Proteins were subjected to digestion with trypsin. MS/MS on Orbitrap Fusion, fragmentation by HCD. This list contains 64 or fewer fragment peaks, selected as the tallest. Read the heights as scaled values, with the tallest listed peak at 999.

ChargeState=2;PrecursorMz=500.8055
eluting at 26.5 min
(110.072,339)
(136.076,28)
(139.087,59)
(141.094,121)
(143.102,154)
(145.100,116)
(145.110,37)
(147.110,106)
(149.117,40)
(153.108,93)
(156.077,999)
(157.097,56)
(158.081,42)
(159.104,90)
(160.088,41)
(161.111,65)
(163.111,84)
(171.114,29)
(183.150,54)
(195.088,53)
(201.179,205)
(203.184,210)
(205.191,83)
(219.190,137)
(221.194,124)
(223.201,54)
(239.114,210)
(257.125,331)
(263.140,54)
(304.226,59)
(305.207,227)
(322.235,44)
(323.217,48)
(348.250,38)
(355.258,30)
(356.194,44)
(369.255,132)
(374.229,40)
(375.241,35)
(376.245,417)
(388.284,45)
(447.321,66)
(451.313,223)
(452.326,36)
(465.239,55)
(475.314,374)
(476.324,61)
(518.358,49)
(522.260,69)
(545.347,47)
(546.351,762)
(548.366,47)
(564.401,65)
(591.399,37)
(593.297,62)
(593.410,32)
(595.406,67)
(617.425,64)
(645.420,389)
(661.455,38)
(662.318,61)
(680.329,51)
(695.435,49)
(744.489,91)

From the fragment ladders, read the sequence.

Precursor neutral mass is 999.596 Da (m/z 500.8055, charge state 2+).

Reading the y ions from the C-terminus, with water plus a proton (19.018) as the start:
y1 156.077: +137.059 = H
y2 257.125: +101.048 = T
y3 356.194: +99.069 = V
How far from the last y ion to MH+? 644.41 = a gap of unknown composition

Reading from the N-terminal end, the b series starts at a proton (1.007):
b1 376.245: +375.238 = A with the terminal +304.21
b2 475.314: +99.069 = V
b3 546.351: +71.037 = A
b4 645.420: +99.069 = V
b5 744.489: +99.069 = V
From the final b ion to the whole peptide (MH+ minus water): 238.10 = perhaps H + T (order unknown)

It matches [+304.2054]-AVAVVTH, which is 999.602 Da by calculation.

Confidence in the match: probable, 95%
Fragment matches:
110.07,imm H
156.08,y1
171.11,int VA
239.11,y2-H2O
257.13,y2
348.25,a1
356.19,y3
376.25,b1
447.32,a2
475.31,b2
518.36,a3
546.35,b3
617.43,a4
645.42,b4
744.49,b5